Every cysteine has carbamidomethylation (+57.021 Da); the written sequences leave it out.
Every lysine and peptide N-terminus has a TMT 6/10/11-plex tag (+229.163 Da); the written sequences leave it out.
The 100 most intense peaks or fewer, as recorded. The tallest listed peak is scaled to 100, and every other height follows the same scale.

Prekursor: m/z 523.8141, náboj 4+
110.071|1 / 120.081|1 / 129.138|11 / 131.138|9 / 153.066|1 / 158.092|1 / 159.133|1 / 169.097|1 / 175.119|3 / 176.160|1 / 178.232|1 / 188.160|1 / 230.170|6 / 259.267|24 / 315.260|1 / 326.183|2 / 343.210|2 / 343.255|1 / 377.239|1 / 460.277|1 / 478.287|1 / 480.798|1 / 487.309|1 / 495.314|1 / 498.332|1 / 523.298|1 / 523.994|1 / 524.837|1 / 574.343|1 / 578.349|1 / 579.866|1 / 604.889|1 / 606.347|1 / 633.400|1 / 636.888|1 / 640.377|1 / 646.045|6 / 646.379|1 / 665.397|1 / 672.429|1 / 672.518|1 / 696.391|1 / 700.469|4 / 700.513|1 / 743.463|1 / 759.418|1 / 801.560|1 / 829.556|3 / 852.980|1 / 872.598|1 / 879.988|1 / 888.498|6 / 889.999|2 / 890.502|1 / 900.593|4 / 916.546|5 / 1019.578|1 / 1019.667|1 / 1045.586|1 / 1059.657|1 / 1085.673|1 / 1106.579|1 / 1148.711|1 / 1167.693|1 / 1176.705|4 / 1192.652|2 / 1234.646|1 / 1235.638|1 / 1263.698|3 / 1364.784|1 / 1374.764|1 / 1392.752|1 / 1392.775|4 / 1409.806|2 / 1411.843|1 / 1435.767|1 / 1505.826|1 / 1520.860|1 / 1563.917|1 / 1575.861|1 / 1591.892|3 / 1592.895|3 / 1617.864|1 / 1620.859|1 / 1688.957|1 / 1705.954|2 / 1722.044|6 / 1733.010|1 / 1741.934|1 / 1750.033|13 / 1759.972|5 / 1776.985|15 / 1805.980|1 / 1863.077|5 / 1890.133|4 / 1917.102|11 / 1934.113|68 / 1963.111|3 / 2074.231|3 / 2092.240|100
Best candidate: LKEAFESEKPAR (0.99)
Elemental formula: C86[13C]12H161N20[15N]3O26; Backbone bonds with an ion: 9 of 11; Protein: Ribosome-binding ATPase YchF (ychF, P37518); Protein positions: 168-179; Observed mass: 2091.227 Da; Stretches of unproven order: S7-E8, P10-A11
Interpreted peaks:
* 120.081 = imm. F
* 129.138 = tag reporter
* 131.138 = tag reporter
* 158.092 = y1-NH3
* 175.119 = y1
* 230.170 = tag ion
* 315.260 = a1
* 326.183 = y3-NH3
* 343.210 = y3
* 343.255 = b1
* 672.518 = a2
* 700.469 = y4
* 700.513 = b2
* 801.560 = a3
* 829.556 = b3
* 872.598 = a4
* 900.593 = b4
* 916.546 = y6
* 1045.586 = y7
* 1148.711 = a6
* 1176.705 = b6
* 1192.652 = y8
* 1263.698 = y9
* 1364.784 = a8
* 1374.764 = b8-H2O
* 1392.775 = b8
* 1722.044 = a9
* 1733.010 = b9-NH3
* 1750.033 = b9
* 2092.240 = precursor

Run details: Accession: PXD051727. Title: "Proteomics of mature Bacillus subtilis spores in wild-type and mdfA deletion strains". This sample is of Bacillus subtilis PY79 origin. Enzymatic digestion was performed using trypsin. MS instrument: Orbitrap Fusion.